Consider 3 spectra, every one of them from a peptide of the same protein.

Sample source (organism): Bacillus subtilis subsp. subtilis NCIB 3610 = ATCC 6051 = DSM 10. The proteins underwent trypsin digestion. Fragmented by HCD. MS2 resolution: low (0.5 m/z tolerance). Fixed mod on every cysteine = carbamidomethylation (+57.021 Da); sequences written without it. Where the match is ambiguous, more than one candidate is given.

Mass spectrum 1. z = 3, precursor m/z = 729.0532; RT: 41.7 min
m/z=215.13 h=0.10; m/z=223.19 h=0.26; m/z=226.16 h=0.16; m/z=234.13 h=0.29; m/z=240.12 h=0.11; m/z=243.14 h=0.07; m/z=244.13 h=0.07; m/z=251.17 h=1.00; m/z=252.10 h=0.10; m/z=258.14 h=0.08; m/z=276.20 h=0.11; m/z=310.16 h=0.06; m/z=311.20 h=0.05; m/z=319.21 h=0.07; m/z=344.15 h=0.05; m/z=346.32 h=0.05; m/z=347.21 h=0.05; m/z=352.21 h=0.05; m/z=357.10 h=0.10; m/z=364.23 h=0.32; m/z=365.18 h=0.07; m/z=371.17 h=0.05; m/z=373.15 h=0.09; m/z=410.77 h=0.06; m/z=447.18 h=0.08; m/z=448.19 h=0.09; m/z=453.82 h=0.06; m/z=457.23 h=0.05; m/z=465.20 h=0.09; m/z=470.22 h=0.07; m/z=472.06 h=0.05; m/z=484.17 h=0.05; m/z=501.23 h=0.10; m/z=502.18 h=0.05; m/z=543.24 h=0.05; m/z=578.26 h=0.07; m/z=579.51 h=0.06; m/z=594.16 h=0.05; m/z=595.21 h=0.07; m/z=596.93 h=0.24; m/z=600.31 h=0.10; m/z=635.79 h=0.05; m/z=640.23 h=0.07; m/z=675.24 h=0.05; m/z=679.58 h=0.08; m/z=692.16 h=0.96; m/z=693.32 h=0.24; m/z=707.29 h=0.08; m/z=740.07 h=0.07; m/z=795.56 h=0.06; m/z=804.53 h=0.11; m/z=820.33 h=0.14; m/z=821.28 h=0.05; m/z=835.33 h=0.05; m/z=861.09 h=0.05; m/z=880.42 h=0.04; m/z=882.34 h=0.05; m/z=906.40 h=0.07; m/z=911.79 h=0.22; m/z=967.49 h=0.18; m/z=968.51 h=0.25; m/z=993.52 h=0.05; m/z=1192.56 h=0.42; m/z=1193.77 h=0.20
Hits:
- IHITLEQASPQFKPFTGDR (prob. 99%)
Annotated peaks: 251.17 -> b2, 692.16 -> y6, 1192.56 -> y10, 364.23 -> b3, 234.13 -> b2-NH3, 223.19 -> a2, 596.93 -> y10(2+), 693.32 -> y6 iso1, 911.79 -> y16(2+) or b16-NH3(2+), 967.49 -> y8, 820.33 -> y7, 804.53 -> y14(2+), 465.20 -> b4, 448.19 -> y4, 707.29 -> b6, 447.18 -> b4-H2O, 906.40 -> b8, 740.07 -> y13(2+), 365.18 -> b3 iso1, 595.21 -> y5, 453.82 -> b8(2+), 410.77 -> y7(2+), 484.17 -> y8(2+), 993.52 -> b9, 835.33 -> b7, 821.28 -> y7 iso1, 675.24 -> y6-NH3

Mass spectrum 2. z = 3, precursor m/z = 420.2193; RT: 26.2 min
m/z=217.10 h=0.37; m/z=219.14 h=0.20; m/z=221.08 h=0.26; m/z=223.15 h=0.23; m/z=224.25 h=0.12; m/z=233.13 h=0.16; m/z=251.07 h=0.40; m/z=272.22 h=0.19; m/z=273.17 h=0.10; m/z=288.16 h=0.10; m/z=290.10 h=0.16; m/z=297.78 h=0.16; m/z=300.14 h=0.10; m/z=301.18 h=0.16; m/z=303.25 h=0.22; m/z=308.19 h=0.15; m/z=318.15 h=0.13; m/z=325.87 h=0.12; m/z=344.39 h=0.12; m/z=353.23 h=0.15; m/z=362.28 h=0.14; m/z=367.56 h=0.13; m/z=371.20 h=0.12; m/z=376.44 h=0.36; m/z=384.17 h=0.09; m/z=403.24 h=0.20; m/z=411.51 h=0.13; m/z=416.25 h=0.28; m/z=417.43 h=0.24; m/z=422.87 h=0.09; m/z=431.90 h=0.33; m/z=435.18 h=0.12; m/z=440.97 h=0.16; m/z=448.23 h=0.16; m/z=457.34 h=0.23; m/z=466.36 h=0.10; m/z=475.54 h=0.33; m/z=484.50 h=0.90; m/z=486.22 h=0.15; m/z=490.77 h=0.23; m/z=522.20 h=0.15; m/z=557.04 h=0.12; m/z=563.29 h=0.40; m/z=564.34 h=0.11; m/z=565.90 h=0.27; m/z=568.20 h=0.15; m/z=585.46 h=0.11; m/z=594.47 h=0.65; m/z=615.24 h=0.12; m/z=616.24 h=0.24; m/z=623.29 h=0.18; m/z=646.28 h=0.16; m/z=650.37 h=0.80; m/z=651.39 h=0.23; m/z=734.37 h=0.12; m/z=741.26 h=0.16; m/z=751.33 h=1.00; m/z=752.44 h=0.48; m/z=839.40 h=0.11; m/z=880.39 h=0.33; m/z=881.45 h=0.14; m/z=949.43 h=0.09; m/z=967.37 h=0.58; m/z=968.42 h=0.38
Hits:
- AGYSETSFIRK (prob. 99%)
Annotated peaks: 751.33 -> y6, 484.50 -> y8(2+), 650.37 -> y5, 594.47 -> y10(2+), 967.37 -> y8, 752.44 -> y6 iso1, 563.29 -> y4, 251.07 -> y6(3+), 968.42 -> y8 iso1, 376.44 -> y6(2+), 880.39 -> y7, 416.25 -> y3, 565.90 -> y9(2+), 651.39 -> y5 iso1, 303.25 -> y2, 440.97 -> y7(2+), 881.45 -> y7 iso1, 325.87 -> y5(2+), 734.37 -> y6-NH3, 564.34 -> y4 iso1

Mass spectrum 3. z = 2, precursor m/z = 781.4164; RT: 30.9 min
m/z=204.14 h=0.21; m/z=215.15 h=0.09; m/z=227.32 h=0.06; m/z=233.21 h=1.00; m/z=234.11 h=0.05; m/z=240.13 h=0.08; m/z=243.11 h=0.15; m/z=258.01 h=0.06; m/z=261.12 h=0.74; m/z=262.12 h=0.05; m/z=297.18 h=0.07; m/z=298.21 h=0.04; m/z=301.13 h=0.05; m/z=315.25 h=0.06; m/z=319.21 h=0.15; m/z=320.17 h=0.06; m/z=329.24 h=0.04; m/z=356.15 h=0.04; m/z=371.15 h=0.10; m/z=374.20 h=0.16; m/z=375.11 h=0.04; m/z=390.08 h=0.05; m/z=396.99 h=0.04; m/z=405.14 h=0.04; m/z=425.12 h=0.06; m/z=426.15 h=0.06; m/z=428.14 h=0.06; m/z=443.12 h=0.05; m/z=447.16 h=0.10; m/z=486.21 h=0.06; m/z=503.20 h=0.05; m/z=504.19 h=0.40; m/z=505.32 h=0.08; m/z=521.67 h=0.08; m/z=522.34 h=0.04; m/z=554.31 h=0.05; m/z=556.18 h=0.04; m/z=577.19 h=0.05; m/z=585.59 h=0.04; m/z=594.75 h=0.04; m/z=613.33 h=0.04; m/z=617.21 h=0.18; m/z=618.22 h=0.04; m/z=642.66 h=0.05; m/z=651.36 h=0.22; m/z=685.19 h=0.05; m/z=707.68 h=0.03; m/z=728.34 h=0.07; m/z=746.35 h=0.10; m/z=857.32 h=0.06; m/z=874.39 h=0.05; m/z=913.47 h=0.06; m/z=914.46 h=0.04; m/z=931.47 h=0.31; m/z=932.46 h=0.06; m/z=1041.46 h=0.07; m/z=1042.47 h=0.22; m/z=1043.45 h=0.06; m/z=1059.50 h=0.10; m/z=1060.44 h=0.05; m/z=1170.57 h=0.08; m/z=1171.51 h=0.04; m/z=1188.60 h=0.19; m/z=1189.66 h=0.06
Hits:
- FIIEQGQEIGKDGK (prob. 99%)
Annotated peaks: 233.21 -> a2, 261.12 -> b2, 504.19 -> y5, 931.47 -> y9, 1042.47 -> y10-NH3, 651.36 -> y12(2+), 204.14 -> y2, 1188.60 -> y11, 617.21 -> y6, 374.20 -> b3, 243.11 -> b2-H2O, 319.21 -> y3, 746.35 -> y7, 1059.50 -> y10, 447.16 -> y4, 1170.57 -> y11-H2O, 505.32 -> y5 iso1, 728.34 -> y7-H2O, 932.46 -> y9 iso1, 1043.45 -> y10-NH3 iso1, 913.47 -> y9-H2O, 1189.66 -> y11 iso1, 857.32 -> y8-NH3, 301.13 -> y3-H2O, 1060.44 -> y10 iso1, 874.39 -> y8, 503.20 -> b4, 594.75 -> y11(2+), 618.22 -> y6 iso1, 356.15 -> b3-H2O, 613.33 -> b5-H2O, 375.11 -> b3 iso1

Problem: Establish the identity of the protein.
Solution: Uncharacterized isomerase YfhB (yfhB, O31570).

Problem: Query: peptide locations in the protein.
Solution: AGYSETSFIRK (43-53), IHITLEQASPQFKPFTGDR (116-134), FIIEQGQEIGKDGK (250-263).

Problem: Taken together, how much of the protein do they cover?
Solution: The peptides cover 44 of the 293 residues, i.e. 15%.